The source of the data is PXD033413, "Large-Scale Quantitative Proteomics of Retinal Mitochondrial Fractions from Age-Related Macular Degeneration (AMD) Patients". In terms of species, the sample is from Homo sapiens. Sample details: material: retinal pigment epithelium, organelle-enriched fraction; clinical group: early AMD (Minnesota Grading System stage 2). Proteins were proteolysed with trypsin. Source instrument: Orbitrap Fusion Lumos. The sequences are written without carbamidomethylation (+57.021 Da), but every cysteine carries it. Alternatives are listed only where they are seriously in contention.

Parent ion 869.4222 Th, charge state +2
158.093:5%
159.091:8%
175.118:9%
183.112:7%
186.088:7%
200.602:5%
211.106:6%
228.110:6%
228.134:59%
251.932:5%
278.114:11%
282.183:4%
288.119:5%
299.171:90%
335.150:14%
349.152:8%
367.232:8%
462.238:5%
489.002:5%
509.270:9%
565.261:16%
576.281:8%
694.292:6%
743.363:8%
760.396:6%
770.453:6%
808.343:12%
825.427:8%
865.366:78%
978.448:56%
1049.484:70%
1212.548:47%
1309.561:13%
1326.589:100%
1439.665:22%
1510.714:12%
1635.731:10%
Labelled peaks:
y1-NH3	158.093
y1	175.118
NA internal	186.088
b2-NH3	211.106
b2	228.134
NY internal	278.114
b3	299.171
y2	335.150
NYA internal	349.152
b5-NH3	509.270
y4	565.261
b7	760.396
y6	808.343
y7	865.366
y8	978.448
y9	1049.484
y10	1212.548
y11-NH3	1309.561
y11	1326.589
y12	1439.665
y13	1510.714
Rank 1: INAINYALGNEMVCR
Confidence in the match: very high
Formula: C73H120N22O23S2; Calculated monoisotopic mass: 1736.8338 Da; Error: -2.3 ppm; Explained intensity: 86%; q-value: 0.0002; Organism: Homo sapiens; Specificity: one end was not made by the enzyme; Order not shown by the fragments: I1-N2, N10-E11, M12-V13